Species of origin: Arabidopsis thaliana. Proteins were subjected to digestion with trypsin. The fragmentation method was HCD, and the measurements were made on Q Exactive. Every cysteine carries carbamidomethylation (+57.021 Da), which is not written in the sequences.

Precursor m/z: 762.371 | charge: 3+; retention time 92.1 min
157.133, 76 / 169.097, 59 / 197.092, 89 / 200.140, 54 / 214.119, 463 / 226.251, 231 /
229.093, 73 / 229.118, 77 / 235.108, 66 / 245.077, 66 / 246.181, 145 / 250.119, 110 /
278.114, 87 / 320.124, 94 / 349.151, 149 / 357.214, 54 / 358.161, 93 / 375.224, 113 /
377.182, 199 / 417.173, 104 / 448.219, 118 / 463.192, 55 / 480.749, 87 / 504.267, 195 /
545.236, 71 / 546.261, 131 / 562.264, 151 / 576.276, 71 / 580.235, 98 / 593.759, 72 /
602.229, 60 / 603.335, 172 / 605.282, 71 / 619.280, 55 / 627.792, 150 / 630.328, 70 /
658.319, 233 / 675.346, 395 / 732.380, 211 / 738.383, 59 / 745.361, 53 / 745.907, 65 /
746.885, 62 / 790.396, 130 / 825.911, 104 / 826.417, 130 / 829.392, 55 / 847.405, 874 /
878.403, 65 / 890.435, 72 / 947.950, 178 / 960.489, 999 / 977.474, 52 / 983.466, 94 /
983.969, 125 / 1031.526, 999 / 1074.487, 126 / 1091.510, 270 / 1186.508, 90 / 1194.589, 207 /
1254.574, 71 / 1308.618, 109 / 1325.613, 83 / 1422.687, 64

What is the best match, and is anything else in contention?
#1 VNYANISTNNYALDEVEEVK | near certain, 99%

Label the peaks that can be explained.
m/z 197.092: b2-NH3
m/z 214.119: b2
m/z 229.093: int. NN
m/z 229.118: int. LD
m/z 235.108: int. YA
m/z 245.077: int. DE
m/z 246.181: y2
m/z 250.119: int. NY-CO
m/z 278.114: int. NY
m/z 349.151: int. NYA
m/z 357.214: y3-H2O
m/z 358.161: int. LDE
m/z 375.224: y3
m/z 377.182: b3
m/z 417.173: int. STNN
m/z 448.219: b4
m/z 463.192: int. NYAN
m/z 480.749: y8++
m/z 504.267: y4
m/z 545.236: b5-NH3
m/z 562.264: b5
m/z 603.335: y5
m/z 658.319: b6-NH3
m/z 675.346: b6
m/z 732.380: y6
m/z 829.392: y7-H2O
m/z 847.405: y7
m/z 960.489: y8
m/z 977.474: b9
m/z 1031.526: y9
m/z 1074.487: b10-NH3
m/z 1091.510: b10
m/z 1194.589: y10
m/z 1254.574: b11
m/z 1325.613: b12
m/z 1422.687: y12

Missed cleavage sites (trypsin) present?
Count: 0.

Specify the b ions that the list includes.
b2, b3, b4, b5, b6, b9, b10, b11 and b12.

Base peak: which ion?
m/z 960.489 is assigned as y8, that is, the last 8 residues (LDEVEEVK), charge 1+.

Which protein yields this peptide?
Photosystem I reaction center subunit IV B, chloroplastic (PSAE2, Q9S714), residues 126 to 145; the same sequence is also encoded elsewhere (other genes: 2).